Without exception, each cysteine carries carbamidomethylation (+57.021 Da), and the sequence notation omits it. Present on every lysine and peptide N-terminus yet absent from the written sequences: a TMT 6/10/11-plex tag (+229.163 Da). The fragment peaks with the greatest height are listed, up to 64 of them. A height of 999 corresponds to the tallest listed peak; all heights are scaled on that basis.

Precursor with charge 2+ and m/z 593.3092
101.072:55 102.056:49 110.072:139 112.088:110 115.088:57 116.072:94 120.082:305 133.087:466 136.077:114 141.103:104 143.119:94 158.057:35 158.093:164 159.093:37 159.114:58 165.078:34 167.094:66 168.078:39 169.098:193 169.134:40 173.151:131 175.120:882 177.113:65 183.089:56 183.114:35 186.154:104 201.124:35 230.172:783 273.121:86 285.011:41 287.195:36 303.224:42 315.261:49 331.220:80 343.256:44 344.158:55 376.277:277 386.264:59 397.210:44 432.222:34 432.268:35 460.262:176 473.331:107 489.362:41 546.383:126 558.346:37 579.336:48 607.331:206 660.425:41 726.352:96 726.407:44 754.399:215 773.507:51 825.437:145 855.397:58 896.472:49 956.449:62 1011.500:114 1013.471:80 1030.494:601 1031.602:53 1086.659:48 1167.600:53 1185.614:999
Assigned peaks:
ion	m/z
y1	175.120
y4	432.222
y6	726.352
y7	855.397
b1	331.220
b2	460.262
b3	607.331
b4	754.399
b5	825.437
b6	896.472
b7	1011.500
y1-NH3	158.093
y2-NH3	273.121
y3-NH3	344.158
a1	303.224
a2	432.268
a3	579.336
a4	726.407
prec	1185.614
immonium E	102.056
immonium R-NH3	112.088
immonium F	120.082
intact tag	230.172
Possible peptides:
1. TEFFAADR - 99%
Modified residues: only the fixed ones
Elemental formula: C51[13C]4H81N12[15N]O16
Calculated mass: 1184.6029 Da
Precursor mass error: +0.8 ppm
Matched intensity: 55%
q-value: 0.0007
Taxon: Cupriavidus necator
Precursor neutral mass: 1184.604 Da
Stretches of unproven order: none

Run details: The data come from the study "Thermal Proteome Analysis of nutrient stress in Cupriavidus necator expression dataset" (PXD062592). The biological material was derived from Cupriavidus necator H16. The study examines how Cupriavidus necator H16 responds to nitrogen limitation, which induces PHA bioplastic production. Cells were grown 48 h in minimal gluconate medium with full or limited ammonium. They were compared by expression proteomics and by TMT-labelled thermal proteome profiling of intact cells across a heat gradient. Experimental condition: strain: H16; material: cells. Enzyme: trypsin. These spectra were measured on Q Exactive. The peak lists were processed by MaxQuant, which moves fragments of known charge to their 1+ m/z.